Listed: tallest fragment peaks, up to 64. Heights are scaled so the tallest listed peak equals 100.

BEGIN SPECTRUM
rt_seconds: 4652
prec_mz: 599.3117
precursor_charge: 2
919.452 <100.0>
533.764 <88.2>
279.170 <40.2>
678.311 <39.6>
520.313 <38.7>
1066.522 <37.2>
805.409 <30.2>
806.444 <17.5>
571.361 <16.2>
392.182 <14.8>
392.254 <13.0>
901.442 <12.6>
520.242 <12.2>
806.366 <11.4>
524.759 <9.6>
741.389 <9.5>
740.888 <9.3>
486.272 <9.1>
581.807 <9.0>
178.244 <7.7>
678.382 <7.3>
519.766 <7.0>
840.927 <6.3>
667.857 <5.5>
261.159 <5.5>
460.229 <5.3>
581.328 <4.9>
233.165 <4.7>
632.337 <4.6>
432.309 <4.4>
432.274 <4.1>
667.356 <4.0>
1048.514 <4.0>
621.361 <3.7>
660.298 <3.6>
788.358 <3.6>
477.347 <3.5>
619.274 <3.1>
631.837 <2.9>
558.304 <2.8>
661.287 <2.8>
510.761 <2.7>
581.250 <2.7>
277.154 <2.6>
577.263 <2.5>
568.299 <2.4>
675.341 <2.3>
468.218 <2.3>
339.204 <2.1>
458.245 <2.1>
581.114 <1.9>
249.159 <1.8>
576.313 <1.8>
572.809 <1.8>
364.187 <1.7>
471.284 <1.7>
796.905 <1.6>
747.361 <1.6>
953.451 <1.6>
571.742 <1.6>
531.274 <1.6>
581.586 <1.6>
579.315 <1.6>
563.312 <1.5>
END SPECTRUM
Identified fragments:
m/z 249.159: a2
m/z 261.159: y2-H2O
m/z 277.154: b2
m/z 279.170: y2
m/z 364.187: a3
m/z 392.182: b3
m/z 392.254: y3
m/z 520.242: b4
m/z 520.313: y4
m/z 577.263: b5
m/z 621.361: y5
m/z 660.298: b6-H2O
m/z 661.287: b6-NH3
m/z 678.311: b6
m/z 678.382: y6
m/z 788.358: b7-H2O
m/z 806.366: b7
m/z 806.444: y7
m/z 901.442: b8-H2O
m/z 919.452: b8
m/z 1048.514: b9-H2O
m/z 1066.522: b9
First choice: YLDQGTQIFL
Certainty: 0.99
Elemental formula: C56H84N12O17 | Mass error: +0.9 ppm | Bond coverage: 8 of 9 | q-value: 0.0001 | Protein's organism: Homo sapiens | Neutral mass: 1196.609 Da | Order not shown by the fragments: Y1-L2

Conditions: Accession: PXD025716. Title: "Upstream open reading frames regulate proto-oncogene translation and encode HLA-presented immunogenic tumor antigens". The sample under study is from Homo sapiens. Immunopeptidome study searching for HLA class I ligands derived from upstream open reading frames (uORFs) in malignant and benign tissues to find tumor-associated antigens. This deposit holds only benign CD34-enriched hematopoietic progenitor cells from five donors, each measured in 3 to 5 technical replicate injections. Sample details: material: CD34-enriched hematopoietic progenitor cells from mobilized blood; clinical group: benign (no hematological malignancy); extract: HLA class I peptides (W6/32 immunoaffinity); method: nano-LC-MS/MS, Orbitrap Fusion Lumos, CID, positive. No digest: the peptides were measured without adding a protease. Dissociation method: CID.